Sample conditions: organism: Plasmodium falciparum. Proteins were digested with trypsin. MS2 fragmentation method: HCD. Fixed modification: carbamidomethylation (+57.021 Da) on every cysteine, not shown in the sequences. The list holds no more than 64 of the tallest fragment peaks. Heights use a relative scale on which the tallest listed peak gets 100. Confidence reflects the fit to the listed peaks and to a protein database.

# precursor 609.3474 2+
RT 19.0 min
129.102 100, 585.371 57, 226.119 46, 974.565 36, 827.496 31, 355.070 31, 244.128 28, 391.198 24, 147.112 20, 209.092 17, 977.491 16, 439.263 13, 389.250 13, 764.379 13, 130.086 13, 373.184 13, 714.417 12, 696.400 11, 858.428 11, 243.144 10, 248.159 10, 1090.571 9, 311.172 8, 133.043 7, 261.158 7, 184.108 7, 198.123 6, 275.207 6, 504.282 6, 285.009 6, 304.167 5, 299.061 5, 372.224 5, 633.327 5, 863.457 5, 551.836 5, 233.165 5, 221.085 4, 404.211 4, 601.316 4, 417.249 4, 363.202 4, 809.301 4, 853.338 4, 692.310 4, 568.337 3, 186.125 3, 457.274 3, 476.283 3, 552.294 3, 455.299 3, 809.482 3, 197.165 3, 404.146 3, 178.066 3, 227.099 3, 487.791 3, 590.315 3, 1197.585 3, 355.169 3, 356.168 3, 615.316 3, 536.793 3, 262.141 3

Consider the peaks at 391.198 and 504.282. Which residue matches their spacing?
Measured gap 113.084 versus residue mass 113.084: a match to leucine or isoleucine (L/I).

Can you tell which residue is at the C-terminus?
K, that is, lysine.

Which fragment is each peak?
{"147.112": "y1", "275.207": "y2", "389.250": "y3", "585.371": "y5", "714.417": "y6", "827.496": "y7", "974.565": "y8", "487.791": "y8 2+", "551.836": "y9 2+", "244.128": "b2", "391.198": "b3", "504.282": "b4", "633.327": "b5", "129.102": "y1-H2O", "130.086": "y1-NH3", "372.224": "y3-NH3", "568.337": "y5-NH3", "696.400": "y6-H2O", "809.482": "y7-H2O", "226.119": "b2-H2O", "227.099": "b2-NH3", "373.184": "b3-H2O", "615.316": "b5-H2O", "363.202": "a3", "476.283": "a4", "233.165": "internal-FL-CO", "243.144": "internal-NK", "261.158": "internal-FL", "311.172": "internal-PVN", "439.263": "internal-PVNK"}

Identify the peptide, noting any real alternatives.
1) DKFLEPVNKK, 0.99
Probable second peptide in the scan: KLNVSSNDITK, charge 2, m/z 609.84; its peaks: y2 248.159, b4 455.299, y5 590.315, y7 764.379, b8 858.428, y9 977.491, y10 1090.571